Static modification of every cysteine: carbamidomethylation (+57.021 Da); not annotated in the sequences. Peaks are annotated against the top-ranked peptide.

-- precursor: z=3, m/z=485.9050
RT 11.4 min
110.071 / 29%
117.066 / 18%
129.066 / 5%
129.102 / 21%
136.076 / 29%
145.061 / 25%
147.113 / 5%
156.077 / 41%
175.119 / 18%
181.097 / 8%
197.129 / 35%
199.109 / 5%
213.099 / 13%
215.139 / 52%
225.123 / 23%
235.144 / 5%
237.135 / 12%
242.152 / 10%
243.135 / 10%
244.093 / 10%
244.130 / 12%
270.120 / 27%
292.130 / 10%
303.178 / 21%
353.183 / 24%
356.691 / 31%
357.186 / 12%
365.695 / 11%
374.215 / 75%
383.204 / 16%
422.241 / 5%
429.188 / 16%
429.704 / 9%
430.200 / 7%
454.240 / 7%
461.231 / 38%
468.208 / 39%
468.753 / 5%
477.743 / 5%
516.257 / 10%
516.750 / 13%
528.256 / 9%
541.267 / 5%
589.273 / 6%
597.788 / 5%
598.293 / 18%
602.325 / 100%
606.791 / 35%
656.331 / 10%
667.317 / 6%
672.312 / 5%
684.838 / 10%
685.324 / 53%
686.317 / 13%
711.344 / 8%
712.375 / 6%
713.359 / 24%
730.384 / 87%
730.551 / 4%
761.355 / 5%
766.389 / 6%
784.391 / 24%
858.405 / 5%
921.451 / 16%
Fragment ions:
  156.08 y1 +H
  213.10 y2 +G
  270.12 y3 +G
  383.20 y4 +L
  454.24 y5 +A
  541.27 y6 +S
  598.29 y7 +G
  685.32 y8 +S
  784.39 y9 +V
  921.45 y10 +H
  461.23 y10(2+)
  606.79 y12(2+) +YQ
  656.33 y13(2+) +V
  684.84 y14(2+) +G
  145.06 b2 +SG
  244.13 b3 +V
  672.31 b6 +YQH
  858.41 b8 +VS
  429.70 b8(2+)
  667.32 y8-H2O
  766.39 y9-H2O
  516.26 y11-H2O(2+)
  516.75 y11-NH3(2+)
  597.79 y12-H2O(2+)
  528.26 b11-H2O(2+)
  117.07 a2
  237.14 HV internal
  242.15 ALG internal
  292.13 YQ internal
  429.19 YQH internal
  110.07 H immonium
  136.08 Y immonium
Best match: SGVYQHVSGSALGGH
Confidence in the match: 99%
Mods: none | Precursor error: +2.0 ppm | Explained intensity: 44% | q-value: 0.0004 | Order not shown by the fragments: Y4-Q5

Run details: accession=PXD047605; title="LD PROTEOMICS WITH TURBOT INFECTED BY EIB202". The sample material stems from Scophthalmus maximus. Experimental condition: material: liver lipid droplets; time: 48 hours post-injection; treatment: PBS injection (control). Peptides were produced with trypsin as the protease. Spectra were recorded on Q Exactive HF using HCD fragmentation.